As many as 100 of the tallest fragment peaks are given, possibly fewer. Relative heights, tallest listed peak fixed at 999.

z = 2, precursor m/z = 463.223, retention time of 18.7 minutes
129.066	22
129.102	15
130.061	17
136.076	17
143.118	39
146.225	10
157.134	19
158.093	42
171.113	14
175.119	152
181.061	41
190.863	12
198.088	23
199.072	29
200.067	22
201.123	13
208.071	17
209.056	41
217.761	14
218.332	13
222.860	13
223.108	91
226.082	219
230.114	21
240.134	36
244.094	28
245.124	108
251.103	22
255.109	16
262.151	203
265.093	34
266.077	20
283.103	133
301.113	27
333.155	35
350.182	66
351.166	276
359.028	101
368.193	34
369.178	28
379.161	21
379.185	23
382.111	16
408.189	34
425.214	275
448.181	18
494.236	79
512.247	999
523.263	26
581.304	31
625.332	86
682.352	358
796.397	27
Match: ENGLSYSR
Estimated confidence: 99%
Calculated monoisotopic mass: 924.4301 Da
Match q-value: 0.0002
Source protein: Large ribosomal subunit protein bL20 (rplT, A0A2K8UDK9)
Position in protein: 71-78
Protein's organism: Candidatus Thiodictyon
Observed mass: 924.431 Da
Order not shown by the fragments: none
Assignments:
ion	m/z
y1	175.119
y2	262.151
y3	425.214
y4	512.247
y5	625.332
y6	682.352
y7	796.397
b2	244.094
b3	301.113
y1-NH3	158.093
y2-NH3	245.124
y3-NH3	408.189
y4-H2O	494.236
b2-H2O	226.082
b3-H2O	283.103
internal GL-CO	143.118
internal GL	171.113
internal LS	201.123
internal SY-CO	223.108
internal SY	251.103
imm(Y)	136.076

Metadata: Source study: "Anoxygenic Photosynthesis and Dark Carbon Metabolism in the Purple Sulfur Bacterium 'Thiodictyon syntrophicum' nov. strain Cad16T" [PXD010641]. The sample derives from Candidatus Thiodictyon syntrophicum str. Cad16. Experimental condition: strain: Cad16T; genome: GCA_002813775.1; material: cells from in situ dialysis bag culture; medium: autotrophic Pfennig's medium II; setting: Lake Cadagno chemocline, in situ. The enzyme used for digestion was trypsin. The mass spectrometer used was Q Exactive, with HCD as the fragmentation method.